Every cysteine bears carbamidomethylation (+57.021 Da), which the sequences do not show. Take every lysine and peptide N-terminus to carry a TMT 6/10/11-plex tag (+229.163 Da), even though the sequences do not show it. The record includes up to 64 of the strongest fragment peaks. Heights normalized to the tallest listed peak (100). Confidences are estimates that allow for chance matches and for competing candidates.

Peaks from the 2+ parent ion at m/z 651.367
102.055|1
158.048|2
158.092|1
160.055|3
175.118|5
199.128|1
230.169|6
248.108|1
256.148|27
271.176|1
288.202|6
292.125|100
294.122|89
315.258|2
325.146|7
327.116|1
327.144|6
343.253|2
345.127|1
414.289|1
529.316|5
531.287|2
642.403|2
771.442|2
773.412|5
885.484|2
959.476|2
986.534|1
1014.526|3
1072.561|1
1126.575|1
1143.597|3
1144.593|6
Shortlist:
#1 IADLENELR (prob. 80%)
#2 IADLENEIR (prob. 10%)
I/L variants: identical fragment masses.
Precursor neutral mass: 1300.719 Da
Peaks accounted for for the leading candidate: imm(E) at 102.06, y1-NH3 at 158.09, y1 at 175.12, whole tag at 230.17, y2-NH3 at 271.18, y2 at 288.20, a1 at 315.26, b1 at 343.25, b2 at 414.29, b3 at 529.32, y4 at 531.29, b4 at 642.40, b5 at 771.44, y6 at 773.41, b6 at 885.48, y8 at 959.48, a7 at 986.53, b7 at 1014.53

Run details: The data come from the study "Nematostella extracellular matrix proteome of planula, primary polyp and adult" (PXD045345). Organism of origin: Nematostella vectensis. Experimental condition: material: decellularized mesoglea (extracellular matrix). Digestion protease: trypsin. MS used: Q Exactive.